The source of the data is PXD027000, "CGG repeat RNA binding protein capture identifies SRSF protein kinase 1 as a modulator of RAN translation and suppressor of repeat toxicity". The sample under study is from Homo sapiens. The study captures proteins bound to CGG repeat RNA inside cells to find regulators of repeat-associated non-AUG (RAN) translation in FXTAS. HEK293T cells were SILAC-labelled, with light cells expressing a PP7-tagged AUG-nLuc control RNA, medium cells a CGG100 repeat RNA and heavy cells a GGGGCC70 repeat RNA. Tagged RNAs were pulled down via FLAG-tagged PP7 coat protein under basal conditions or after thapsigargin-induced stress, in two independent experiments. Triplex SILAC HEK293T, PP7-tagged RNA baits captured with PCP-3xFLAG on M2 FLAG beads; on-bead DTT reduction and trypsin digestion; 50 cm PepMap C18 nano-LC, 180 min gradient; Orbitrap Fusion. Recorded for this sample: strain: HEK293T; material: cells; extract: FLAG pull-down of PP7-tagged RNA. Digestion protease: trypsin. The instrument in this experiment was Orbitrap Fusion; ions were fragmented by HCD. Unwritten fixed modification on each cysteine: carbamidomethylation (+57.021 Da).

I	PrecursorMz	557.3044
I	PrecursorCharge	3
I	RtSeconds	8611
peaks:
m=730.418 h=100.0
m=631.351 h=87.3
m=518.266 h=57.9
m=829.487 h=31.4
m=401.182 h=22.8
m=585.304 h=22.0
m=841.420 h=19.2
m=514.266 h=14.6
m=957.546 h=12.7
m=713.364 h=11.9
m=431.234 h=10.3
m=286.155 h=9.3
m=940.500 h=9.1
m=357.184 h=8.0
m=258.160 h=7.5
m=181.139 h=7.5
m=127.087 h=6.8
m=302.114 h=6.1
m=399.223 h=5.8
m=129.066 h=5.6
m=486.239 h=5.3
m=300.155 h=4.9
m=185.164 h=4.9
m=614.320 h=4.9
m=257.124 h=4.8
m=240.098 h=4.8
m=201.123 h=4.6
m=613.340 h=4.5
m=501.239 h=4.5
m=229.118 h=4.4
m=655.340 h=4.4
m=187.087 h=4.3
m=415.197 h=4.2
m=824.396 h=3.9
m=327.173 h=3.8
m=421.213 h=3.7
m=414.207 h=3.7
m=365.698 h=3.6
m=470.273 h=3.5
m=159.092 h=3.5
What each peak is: {"181.139": "y1 +R[+6.0201]", "431.234": "y3 +SY", "518.266": "y4 +S", "631.351": "y5 +L", "730.418": "y6 +V", "829.487": "y7 +V", "957.546": "y8 +Q", "286.155": "b2 +VW", "401.182": "b3 +D", "514.266": "b4 +L", "585.304": "b5 +A", "713.364": "b6 +Q", "841.420": "b7 +Q", "327.173": "y2-NH3", "414.207": "y3-NH3", "501.239": "y4-NH3", "613.340": "y5-H2O", "614.320": "y5-NH3", "470.273": "y8-H2O++", "824.396": "b7-NH3", "258.160": "a2", "201.123": "internal LS", "229.118": "internal DL", "257.124": "internal QQ", "300.155": "internal DLA", "302.114": "internal WD", "415.197": "internal WDL", "486.239": "internal WDLA", "159.092": "immonium W"}
Suggested sequence: VWDLAQQVVLSSYR[+6.0201] - 0.99
Precursor mass error: -1.0 ppm
Intensity explained: 89%
Cleavages seen: 11 of 13
Source protein: Methylosome protein WDR77 (WDR77, Q9BQA1)
Residues: 151-164
Precursor neutral mass: 1668.891 Da
Order taken from the database: V1-W2, S12-Y13